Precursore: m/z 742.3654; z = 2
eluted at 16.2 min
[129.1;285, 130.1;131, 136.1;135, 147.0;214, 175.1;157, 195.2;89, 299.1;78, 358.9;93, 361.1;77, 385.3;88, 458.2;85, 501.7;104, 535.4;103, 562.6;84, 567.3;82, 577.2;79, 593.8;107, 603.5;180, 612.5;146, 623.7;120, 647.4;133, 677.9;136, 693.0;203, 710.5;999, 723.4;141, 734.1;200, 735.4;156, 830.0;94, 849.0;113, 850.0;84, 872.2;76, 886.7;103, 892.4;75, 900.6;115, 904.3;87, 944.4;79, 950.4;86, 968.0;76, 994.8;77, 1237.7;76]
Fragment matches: 147.0 -> y1+; 361.1 -> y3+; 723.4 -> y6+; 1237.7 -> y11+; 693.0 -> y12++; 129.1 -> y1-H2O+; 458.2 -> b5-H2O+; 872.2 -> b8-NH3+
Ranked matches:
  VM(ox)GDGERQFSTLK, high, 98%
Mods: oxidation on M2; Chemical formula: C62H102N18O22S; Error: +1.7 ppm; Backbone bonds with an ion: 5 of 12; Observed mass: 1482.716 Da

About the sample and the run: Protein cleavage by trypsin. Tandem mass spectra were obtained on Orbitrap Fusion by means of HCD fragmentation. Fragment tolerance: 0.5 m/z.